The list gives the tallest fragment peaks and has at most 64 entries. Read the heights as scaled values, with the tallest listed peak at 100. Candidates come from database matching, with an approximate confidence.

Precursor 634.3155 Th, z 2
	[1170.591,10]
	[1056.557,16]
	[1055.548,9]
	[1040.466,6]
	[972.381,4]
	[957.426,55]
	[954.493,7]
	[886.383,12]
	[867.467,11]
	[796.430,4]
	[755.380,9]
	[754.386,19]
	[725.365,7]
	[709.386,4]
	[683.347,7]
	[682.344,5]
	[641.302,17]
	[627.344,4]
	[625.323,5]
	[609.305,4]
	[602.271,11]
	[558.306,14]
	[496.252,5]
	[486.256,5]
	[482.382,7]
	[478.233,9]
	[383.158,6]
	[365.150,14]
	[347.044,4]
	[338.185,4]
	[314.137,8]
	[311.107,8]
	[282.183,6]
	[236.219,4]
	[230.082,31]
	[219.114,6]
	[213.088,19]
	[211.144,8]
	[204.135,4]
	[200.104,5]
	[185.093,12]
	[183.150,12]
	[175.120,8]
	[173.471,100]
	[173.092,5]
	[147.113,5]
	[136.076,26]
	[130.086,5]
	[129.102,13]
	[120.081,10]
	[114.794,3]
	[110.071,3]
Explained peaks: 129.102 = y1-H2O+ | 130.086 = y1-NH3+ | 136.076 = Imm-Y | 147.113 = y1+ | 185.093 = a2+ | 204.135 = y2+ | 213.088 = b2+ | 314.137 = b3+ | 365.150 = y3+ | 383.158 = b4-H2O+ | 478.233 = y4+ | 627.344 = b6+ | 641.302 = y5+ | 754.386 = y6+ | 867.467 = y7+ | 954.493 = y8+ | 1055.548 = y9+ | 1170.591 = y10+
Leading candidate: PDTSIIYLC(+58.01)GK [0.99]
Modified residues: carboxymethylation on C9
Intensity explained: 34%
Bond coverage: 10 of 10
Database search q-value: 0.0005

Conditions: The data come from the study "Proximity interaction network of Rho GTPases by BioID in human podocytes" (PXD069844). Source species: Homo sapiens. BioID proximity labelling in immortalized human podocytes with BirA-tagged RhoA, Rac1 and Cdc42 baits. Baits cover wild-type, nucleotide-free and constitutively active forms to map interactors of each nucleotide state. The protease here was trypsin. Instrument for these spectra: Orbitrap Fusion.